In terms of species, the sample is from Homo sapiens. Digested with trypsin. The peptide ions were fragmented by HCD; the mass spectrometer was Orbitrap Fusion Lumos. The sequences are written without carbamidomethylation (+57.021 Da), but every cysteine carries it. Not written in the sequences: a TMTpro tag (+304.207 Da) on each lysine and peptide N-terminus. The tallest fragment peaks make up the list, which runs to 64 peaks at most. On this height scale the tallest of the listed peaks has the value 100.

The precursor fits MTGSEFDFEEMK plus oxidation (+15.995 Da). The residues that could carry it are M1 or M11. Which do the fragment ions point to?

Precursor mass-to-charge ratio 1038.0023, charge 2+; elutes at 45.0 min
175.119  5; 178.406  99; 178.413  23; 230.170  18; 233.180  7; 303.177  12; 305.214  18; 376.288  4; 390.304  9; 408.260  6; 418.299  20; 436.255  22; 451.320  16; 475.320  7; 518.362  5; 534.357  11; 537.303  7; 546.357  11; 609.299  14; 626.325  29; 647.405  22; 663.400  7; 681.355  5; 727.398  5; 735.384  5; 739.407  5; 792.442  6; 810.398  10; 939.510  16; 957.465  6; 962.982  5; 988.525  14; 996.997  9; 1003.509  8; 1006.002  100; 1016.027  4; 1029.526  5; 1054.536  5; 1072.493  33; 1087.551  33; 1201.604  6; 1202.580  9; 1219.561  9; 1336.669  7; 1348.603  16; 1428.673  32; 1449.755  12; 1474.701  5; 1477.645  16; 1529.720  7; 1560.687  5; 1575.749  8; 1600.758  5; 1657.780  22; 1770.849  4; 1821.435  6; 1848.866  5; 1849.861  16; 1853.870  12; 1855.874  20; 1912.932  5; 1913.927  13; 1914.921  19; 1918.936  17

Agreement with b1+ at 436.255, b7+ at 1072.493 and b9+ at 1348.603 is found for M11 but not for M1. The position is M11, as in MTGSEFDFEEM(ox)K.

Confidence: high
What each peak is: 305.214 -> intact tag, 408.260 -> a1+, 436.255 -> b1+, 451.320 -> y1+, 534.357 -> y2-CH4SO+, 537.303 -> b2+, 663.400 -> y3-CH4SO+, 681.355 -> b4+, 727.398 -> y3+, 792.442 -> y4-CH4SO+, 810.398 -> b5+, 939.510 -> y5-CH4SO+, 957.465 -> b6+, 1003.509 -> y5+, 1006.002 -> precursor-CH4SO++, 1054.536 -> y6-CH4SO+, 1072.493 -> b7+, 1201.604 -> y7-CH4SO+, 1219.561 -> b8+, 1348.603 -> b9+, 1474.701 -> y10-CH4SO+, 1477.645 -> b10+, 1560.687 -> b11-CH4SO+, 1575.749 -> y11-CH4SO+